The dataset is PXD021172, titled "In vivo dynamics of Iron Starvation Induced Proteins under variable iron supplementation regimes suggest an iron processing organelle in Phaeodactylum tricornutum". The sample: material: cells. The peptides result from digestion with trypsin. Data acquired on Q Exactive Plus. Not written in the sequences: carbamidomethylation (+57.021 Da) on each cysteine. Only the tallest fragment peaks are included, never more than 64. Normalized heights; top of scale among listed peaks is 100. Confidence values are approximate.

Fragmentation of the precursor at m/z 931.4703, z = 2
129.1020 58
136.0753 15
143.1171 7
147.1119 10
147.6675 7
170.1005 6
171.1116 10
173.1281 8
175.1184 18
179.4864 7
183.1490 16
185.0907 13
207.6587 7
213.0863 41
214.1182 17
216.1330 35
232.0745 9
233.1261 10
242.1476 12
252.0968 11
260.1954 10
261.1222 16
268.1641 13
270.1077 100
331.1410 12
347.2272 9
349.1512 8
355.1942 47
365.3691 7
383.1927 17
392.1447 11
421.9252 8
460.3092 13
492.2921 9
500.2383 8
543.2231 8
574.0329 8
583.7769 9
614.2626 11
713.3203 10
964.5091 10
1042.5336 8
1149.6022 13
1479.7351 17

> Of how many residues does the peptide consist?
17 residues long.

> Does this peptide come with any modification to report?
Negative.

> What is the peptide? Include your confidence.
DPGICAVANFEDILSKL
Assignment confidence: almost certain

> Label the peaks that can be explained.
b3 270.1077
a4 355.1942
b2 213.0863
y13 1479.7351
b4 383.1927
y10 1149.6022
internal-PGI 268.1641
a2 185.0907
y4 460.3092
internal-GIC 331.1410
internal-AVA 242.1476
internal-FED 392.1447
b6 614.2626
b3-H2O 252.0968
y2 260.1954
b7 713.3203
y3 347.2272
b5 543.2231

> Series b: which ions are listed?
b2, b3, b4, b5, b6 and b7.